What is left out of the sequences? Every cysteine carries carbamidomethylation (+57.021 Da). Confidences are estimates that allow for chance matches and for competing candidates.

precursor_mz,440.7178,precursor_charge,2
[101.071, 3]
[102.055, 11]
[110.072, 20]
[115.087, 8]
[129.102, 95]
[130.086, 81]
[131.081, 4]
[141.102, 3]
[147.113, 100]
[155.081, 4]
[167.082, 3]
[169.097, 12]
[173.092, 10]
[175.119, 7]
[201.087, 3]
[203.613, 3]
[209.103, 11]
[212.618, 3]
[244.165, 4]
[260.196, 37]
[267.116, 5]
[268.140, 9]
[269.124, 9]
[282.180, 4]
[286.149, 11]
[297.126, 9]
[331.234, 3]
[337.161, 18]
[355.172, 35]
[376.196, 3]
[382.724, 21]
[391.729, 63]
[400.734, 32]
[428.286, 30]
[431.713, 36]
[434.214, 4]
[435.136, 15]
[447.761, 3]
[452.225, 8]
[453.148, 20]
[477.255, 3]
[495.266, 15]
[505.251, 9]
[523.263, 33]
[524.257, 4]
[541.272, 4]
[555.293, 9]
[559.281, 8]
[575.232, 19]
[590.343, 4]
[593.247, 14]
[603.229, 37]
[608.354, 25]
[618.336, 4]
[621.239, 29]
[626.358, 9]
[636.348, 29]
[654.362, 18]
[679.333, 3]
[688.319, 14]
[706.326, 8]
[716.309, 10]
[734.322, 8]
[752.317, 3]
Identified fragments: 147.113 -> y1 +K; 260.196 -> y2 +I; 621.239 -> b5; 734.322 -> b6 +I; 129.102 -> y1-H2O; 130.086 -> y1-NH3; 603.229 -> b5-H2O; 716.309 -> b6-H2O; 706.326 -> a6; 431.713 -> p-H2O^2+
Rank 1: KDMMDIK (prob. 0.80); or other (prob. 0.20)
Observed mass: 879.421 Da

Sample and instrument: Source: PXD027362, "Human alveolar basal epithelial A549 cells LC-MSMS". The material is from Homo sapiens. Proteins were cut into peptides with trypsin. Instrument used: Q Exactive HF. Fragmentation used: HCD.